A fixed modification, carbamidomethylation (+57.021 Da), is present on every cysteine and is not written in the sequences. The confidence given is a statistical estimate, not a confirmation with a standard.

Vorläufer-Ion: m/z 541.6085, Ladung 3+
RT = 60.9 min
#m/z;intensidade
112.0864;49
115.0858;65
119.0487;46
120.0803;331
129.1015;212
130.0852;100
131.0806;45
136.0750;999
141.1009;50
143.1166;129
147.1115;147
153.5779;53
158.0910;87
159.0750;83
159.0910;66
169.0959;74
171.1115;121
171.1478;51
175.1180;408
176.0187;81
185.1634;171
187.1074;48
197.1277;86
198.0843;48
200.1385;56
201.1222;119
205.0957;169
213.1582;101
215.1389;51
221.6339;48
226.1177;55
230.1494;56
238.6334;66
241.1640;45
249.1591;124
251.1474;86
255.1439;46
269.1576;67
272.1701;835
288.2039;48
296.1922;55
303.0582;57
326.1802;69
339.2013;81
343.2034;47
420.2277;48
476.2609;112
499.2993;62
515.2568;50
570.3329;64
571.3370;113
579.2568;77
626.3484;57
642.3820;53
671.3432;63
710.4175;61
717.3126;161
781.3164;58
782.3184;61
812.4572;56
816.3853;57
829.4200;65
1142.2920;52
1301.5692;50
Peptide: IVVGGAEYYANVDPR (highly likely, 90%)
Mods: none
Bonds covered: 5 of 14
Precursor neutral mass: 1621.804 Da
Peak identities: 175.1180 [y1]; 272.1701 [y2]; 671.3432 [y6]; 213.1582 [b2]; 626.3484 [b7]; 158.0910 [y1-NH3]; 255.1439 [y2-NH3]; 185.1634 [a2]; 112.0864 [imm(R-NH3)]; 136.0750 [imm(Y)]

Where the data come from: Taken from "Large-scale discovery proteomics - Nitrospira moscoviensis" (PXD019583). The sample analysed here came from Nitrospira moscoviensis. Recorded for this sample: run type: fraction series; strain: M-1; genome: NZ_CP011801.1; material: cells; medium: NOB mineral salts medium with nitrite; setting: membrane bioreactor, steady state; extract: soluble protein fraction, high pH reversed-phase fractionated; fraction: high pH fraction 4. The digest was prepared with trypsin. Instrument = Q Exactive.